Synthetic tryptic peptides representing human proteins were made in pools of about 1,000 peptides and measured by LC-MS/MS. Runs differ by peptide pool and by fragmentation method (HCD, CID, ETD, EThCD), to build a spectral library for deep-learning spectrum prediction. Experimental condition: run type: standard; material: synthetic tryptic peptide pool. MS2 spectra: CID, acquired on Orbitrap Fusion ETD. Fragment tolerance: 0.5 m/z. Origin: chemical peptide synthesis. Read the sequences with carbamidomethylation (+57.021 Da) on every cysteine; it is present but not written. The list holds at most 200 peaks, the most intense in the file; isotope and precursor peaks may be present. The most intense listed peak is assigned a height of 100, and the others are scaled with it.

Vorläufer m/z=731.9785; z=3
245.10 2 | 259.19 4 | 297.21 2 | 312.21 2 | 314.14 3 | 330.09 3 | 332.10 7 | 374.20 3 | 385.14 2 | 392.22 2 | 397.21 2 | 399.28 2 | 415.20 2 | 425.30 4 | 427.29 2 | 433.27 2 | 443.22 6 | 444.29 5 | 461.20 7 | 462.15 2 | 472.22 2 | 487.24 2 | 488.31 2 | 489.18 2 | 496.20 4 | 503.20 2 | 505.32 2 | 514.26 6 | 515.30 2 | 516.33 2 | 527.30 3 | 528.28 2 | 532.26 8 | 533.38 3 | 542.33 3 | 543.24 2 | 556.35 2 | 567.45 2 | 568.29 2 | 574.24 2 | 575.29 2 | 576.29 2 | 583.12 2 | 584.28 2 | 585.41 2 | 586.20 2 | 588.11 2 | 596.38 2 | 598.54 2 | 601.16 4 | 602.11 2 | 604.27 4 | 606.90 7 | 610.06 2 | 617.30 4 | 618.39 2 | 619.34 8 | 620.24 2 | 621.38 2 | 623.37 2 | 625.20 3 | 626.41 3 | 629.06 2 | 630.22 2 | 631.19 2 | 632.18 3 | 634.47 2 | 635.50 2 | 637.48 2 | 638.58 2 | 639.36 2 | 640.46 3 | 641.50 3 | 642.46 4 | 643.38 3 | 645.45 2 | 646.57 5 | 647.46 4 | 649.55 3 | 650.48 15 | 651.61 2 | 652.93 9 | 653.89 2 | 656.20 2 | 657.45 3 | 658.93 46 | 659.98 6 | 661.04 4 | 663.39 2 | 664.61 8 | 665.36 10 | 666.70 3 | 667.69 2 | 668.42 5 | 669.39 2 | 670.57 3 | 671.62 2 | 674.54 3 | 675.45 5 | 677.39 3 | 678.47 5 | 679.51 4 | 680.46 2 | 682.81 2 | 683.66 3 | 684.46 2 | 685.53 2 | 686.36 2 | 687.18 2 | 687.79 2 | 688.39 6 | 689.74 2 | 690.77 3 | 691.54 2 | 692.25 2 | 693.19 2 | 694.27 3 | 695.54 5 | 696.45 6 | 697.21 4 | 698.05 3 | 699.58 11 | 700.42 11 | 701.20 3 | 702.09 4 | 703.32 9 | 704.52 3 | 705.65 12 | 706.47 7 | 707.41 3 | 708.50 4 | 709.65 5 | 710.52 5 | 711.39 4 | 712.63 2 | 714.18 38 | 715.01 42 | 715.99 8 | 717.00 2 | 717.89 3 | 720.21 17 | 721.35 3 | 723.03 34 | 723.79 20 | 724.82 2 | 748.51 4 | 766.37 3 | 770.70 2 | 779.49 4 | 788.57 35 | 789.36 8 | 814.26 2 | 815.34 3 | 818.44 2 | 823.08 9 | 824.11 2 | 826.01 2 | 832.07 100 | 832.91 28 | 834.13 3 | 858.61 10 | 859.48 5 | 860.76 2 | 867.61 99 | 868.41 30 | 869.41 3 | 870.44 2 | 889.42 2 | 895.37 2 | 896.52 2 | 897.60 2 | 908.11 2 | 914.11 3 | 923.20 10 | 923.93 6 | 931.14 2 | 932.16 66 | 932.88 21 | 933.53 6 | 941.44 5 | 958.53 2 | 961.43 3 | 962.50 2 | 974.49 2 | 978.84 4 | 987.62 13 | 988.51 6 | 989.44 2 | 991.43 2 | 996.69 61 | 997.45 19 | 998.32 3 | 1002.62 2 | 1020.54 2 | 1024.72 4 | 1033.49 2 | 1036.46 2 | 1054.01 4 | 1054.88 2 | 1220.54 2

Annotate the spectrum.
332.10 is b3 | 461.20 is b4 | 462.15 is b4 isotope | 527.30 is y4 | 532.26 is b5 | 533.38 is b5 isotope | 650.48 is y11^2 | 664.61 is y17^3 | 703.32 is y18^3 | 715.01 is y12^2 | 766.37 is b7 | 788.57 is y13^2 | 823.08 is y14-18^2 | 832.07 is y14^2 | 858.61 is y15-18^2 | 867.61 is y15^2 | 895.37 is b8 | 923.20 is y16-18^2 | 932.16 is y16^2 | 987.62 is y17-18^2 | 996.69 is y17^2

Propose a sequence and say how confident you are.
SDEEASFESEQANKDHNEK, probability 99%

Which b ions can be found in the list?
b3, b4, b5, b7 and b8.

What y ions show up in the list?
y4, y11, y12, y13, y14, y15, y16, y17 and y18.

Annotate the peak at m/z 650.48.
Peak at m/z 650.48, assigned y11^2: the last 11 residues (SEQANKDHNEK), charge 2+.

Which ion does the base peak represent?
m/z 832.07 is assigned as y14^2, that is, the last 14 residues (SFESEQANKDHNEK), charge 2+.